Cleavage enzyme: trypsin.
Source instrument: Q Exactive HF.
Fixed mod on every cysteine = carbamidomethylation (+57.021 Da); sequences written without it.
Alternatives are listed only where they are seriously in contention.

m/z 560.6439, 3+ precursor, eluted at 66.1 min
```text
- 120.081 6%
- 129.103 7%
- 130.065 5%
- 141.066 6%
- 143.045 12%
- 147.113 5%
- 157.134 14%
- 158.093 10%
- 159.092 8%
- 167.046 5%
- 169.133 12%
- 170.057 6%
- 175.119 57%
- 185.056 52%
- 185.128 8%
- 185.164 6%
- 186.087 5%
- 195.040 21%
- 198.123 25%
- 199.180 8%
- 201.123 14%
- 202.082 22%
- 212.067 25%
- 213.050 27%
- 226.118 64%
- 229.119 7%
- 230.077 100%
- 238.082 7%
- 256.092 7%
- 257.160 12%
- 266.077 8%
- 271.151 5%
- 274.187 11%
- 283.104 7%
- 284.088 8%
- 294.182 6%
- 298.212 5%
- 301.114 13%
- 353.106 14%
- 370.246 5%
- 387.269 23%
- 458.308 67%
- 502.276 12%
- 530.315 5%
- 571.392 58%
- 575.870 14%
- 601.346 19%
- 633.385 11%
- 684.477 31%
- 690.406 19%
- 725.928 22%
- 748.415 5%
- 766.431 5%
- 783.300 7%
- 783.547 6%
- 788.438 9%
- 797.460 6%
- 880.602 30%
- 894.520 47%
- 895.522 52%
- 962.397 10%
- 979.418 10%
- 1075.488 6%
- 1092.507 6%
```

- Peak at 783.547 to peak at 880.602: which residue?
  They sit 97.055 apart, and that matches proline (P) (residue mass 97.053).

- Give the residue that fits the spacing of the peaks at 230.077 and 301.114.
  Spacing 71.037 -> alanine (A), residue mass 71.037.

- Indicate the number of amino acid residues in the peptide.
  Peptide length = 15 residues.

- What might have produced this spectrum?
  DNANDNRPVLLAIVR
Chance of being right: 0.99
Competing matches: none

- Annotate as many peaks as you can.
  157.134 internal-LA-CO; 158.093 y1-NH3; 175.119 y1; 185.128 internal-LA; 186.087 internal-NA; 202.082 a2; 212.067 b2-H2O; 213.050 b2-NH3; 230.077 b2; 257.160 y2-NH3; 271.151 internal-NR; 274.187 y2; 283.104 b3-H2O; 284.088 b3-NH3; 298.212 internal-LLA; 301.114 b3; 370.246 y3-NH3; 387.269 y3; 458.308 y4; 571.392 y5; 575.870 y10++; 633.385 y11++; 684.477 y6; 690.406 y12++; 725.928 y13++; 783.300 b7-NH3; 783.547 y7; 880.602 y8; 979.418 b9-NH3; 1092.507 b10-NH3

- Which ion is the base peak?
  The peak at m/z 230.077 is the ion b2, which here means the first 2 residues (DN), charge 1+.

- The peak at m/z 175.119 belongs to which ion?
  The annotation at m/z 175.119 is y1, which stands for the last residue (R), charge 1+.

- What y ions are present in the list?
  y1, y2, y3, y4, y5, y6, y7, y8, y10, y11, y12 and y13.